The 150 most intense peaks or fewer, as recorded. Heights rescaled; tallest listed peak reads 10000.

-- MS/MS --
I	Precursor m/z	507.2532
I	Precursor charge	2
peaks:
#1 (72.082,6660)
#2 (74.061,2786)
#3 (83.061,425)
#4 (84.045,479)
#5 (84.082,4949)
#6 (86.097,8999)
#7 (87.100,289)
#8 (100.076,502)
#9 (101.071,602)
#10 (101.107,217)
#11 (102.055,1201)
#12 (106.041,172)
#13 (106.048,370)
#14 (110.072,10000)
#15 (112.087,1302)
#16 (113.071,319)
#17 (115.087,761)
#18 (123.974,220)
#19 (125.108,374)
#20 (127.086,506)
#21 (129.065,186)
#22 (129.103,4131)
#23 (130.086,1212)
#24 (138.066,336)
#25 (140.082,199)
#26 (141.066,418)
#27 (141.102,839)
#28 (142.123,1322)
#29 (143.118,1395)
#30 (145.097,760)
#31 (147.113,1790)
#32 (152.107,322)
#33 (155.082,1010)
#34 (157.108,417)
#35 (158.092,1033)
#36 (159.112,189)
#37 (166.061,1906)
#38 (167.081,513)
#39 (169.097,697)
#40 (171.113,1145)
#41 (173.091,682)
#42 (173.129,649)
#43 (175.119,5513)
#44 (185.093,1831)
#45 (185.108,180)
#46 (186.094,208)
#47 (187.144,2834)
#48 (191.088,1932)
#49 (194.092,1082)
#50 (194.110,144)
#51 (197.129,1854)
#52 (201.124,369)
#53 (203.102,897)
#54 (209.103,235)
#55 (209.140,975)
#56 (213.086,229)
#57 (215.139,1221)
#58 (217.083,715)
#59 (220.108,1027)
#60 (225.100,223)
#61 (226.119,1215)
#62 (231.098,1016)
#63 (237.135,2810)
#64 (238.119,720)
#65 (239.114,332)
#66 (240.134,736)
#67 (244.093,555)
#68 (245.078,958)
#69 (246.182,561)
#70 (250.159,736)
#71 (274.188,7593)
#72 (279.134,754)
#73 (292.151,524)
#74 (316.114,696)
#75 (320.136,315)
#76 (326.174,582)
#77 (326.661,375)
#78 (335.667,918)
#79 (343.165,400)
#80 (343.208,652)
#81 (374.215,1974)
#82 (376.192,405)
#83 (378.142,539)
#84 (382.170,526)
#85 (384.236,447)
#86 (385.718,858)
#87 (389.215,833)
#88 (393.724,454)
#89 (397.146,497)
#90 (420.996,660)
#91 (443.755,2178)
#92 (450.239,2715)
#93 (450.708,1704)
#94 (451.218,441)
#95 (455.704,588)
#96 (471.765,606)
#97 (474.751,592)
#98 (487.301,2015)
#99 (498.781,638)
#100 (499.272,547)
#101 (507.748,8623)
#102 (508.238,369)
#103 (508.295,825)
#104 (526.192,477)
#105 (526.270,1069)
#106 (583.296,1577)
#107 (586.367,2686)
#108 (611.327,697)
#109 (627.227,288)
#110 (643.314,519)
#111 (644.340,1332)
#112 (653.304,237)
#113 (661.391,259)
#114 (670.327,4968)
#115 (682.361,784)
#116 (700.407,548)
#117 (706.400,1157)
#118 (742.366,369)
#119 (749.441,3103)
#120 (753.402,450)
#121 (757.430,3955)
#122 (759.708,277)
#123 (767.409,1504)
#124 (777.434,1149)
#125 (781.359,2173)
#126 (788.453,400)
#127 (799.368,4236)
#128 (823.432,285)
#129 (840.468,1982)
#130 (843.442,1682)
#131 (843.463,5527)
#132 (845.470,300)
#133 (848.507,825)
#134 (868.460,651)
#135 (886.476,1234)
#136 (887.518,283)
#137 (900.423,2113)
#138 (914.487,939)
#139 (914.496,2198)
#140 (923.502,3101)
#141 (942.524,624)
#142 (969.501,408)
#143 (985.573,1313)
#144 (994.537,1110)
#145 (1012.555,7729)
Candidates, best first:
1. LTESGHDVR - high, 99%
Bond coverage: 8 of 8 | Protein: Coenzyme A biosynthesis bifunctional protein CoaBC (coaBC, A0ABY3ZCN5) | Protein positions: 62-70 | Neutral mass: 1012.492 Da
Fragment ions:
- 175.119: y1
- 274.188: y2
- 389.215: y3
- 526.270: y4
- 583.296: y5
- 292.151: y5^2+
- 670.327: y6
- 335.667: y6^2+
- 799.368: y7
- 900.423: y8
- 450.708: y8^2+
- 215.139: b2
- 157.108: y1-18
- 158.092: y1-17
- 653.304: y6-17
- 326.661: y6-18^2+
- 781.359: y7-18
- 197.129: b2-18
- 326.174: b3-18
- 187.144: a2
- 397.146: internal-SGHD
- 72.082: imm(V)
- 74.061: imm(T)
- 84.045: imm(E-18)
- 86.097: imm(L/I)
- 102.055: imm(E)
- 110.072: imm(H)
- 112.087: imm(R-17)
- 87.100: imm(L/I) iso1

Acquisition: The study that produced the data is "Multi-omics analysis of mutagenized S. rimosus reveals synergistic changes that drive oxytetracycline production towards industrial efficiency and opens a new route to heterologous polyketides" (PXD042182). The sample is from Streptomyces rimosus subsp. rimosus. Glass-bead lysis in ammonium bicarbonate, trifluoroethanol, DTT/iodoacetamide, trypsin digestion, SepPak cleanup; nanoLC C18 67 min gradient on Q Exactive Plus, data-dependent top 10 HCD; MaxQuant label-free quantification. Enzyme used for proteolysis: trypsin. The software merged each recognised isotope cluster into one peak at charge 1.